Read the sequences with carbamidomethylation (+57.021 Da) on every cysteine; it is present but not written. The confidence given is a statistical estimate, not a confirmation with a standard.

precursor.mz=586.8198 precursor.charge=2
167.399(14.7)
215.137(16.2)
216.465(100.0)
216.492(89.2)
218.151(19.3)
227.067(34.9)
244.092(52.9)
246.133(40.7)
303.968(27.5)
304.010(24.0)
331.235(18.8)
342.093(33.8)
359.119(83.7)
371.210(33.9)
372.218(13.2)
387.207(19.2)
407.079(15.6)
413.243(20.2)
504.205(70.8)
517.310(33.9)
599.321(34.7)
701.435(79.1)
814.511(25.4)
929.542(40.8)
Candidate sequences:
#1 DQDIIAWIAK (prob. 99%)
Theoretical neutral mass: 1171.6237 Da
Precursor error: +1.1 ppm
Explained intensity: 48%
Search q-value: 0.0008
From protein: Regulator of G-protein signaling 9a isoform X1 (rgs9a, A0AC58IZN6)
Position in protein: 55-64
Measured neutral mass: 1171.625 Da
Peptide ends: one end was not made by the enzyme
Order not shown by the fragments: D1-Q2, I5-A6, A9-K10
Peaks accounted for:
| m/z | ion |
|---|---|
| 218.151 | y2 |
| 227.067 | b2-17 |
| 244.092 | b2 |
| 331.235 | y3 |
| 342.093 | b3-17 |
| 359.119 | b3 |
| 371.210 | int(IAW) |
| 517.310 | y4 |
| 701.435 | y6 |
| 814.511 | y7 |
| 929.542 | y8 |

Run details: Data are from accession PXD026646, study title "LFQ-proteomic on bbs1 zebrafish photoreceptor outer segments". The sample was taken from Danio rerio. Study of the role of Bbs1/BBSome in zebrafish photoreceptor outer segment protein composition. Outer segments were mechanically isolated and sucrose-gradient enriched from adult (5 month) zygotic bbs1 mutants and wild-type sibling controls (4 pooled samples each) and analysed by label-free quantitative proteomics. Recorded for this sample: material: photoreceptor outer segments (retina); genotype: wild type sibling; time: adult, 5 months; extract: sucrose gradient enriched outer segments. Peptides were generated by digestion with trypsin. Setup: Q Exactive HF, HCD.